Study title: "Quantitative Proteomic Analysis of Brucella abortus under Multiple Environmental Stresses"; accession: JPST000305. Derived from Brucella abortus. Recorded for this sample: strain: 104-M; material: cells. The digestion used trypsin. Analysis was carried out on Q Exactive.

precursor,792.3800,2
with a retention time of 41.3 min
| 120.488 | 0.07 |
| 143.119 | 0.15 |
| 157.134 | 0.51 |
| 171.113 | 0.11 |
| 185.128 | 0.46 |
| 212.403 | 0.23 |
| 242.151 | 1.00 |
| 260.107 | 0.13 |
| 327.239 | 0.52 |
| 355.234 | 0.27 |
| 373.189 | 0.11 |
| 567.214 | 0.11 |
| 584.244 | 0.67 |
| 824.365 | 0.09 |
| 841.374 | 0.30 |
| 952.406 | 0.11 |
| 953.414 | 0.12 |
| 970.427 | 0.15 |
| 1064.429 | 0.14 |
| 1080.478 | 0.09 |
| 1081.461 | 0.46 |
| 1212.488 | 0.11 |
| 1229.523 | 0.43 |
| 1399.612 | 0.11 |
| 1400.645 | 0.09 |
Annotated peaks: 584.24 is y5; 841.37 is y8 +GTV; 970.43 is y9 +E; 1229.52 is y11 +MQ; 1399.61 is y13 +GL; 185.13 is b2 +AL; 242.15 is b3 +G; 355.23 is b4 +L; 567.21 is y5-NH3; 824.37 is y8-NH3; 952.41 is y9-H2O; 1080.48 is y10-H2O; 1081.46 is y10-NH3; 1212.49 is y11-NH3; 157.13 is a2; 327.24 is a4; 143.12 is LG-CO internal; 171.11 is LG internal; 260.11 is MQ internal; 373.19 is LMQ internal; 953.41 is y9-H2O M+1
Possible peptides:
1. ALGLMQEGTVHNENA (fairly confident, 90%)
Modified residues: none
Molecular formula: C65H106N20O24S
Precursor mass error: +2.8 ppm
Explained intensity: 92%
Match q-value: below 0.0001
Source protein: tRNA threonylcarbamoyladenosine biosynthesis protein TsaE (BruAb1_2075, Q57AG0)
Location: 499-513
Species: Brucella abortus
Order not shown by the fragments: A1-L2, M5-Q6, G8-V10, H11-A15